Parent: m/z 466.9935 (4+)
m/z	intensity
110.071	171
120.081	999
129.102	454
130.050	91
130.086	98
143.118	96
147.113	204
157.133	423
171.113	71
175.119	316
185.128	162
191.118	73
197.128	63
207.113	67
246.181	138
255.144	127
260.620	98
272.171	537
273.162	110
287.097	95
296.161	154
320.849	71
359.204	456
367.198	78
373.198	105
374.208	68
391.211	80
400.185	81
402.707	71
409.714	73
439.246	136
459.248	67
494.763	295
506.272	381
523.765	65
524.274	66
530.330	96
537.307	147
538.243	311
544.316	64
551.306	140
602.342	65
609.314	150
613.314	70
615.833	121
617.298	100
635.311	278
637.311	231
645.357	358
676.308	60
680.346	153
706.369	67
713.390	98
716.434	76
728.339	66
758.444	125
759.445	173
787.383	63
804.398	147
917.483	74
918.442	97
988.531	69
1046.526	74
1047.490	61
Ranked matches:
1. ALKDERFQLEEFSPR (99%)
PTMs: none; Monoisotopic mass: 1863.9479 Da; Precursor mass error: -1.6 ppm; Backbone bonds with an ion: 9 of 14; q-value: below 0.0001; Observed mass: 1863.945 Da; Order not shown by the fragments: A1-L2, K3-R6, F7-Q8
Fragment annotation: 120.081 = immonium F; 157.133 = a2; 175.119 = y1; 185.128 = b2; 255.144 = y2-NH3; 272.171 = y2; 359.204 = y3; 494.763 = b8++; 506.272 = y4; 551.306 = b9++; 615.833 = b10++; 617.298 = y5-H2O; 635.311 = y5; 680.346 = b11++; 713.390 = b6

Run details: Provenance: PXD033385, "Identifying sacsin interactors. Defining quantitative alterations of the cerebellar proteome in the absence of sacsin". Species listed for the study: Homo sapiens and Mus musculus. Sample details: strain: C57BL/6; material: cerebellum; genotype: Sacs knockout; extract: whole tissue lysate (8 M urea); method: Orbitrap Exploris 480. The proteins were cleaved with trypsin. The experiment used HCD for fragmentation.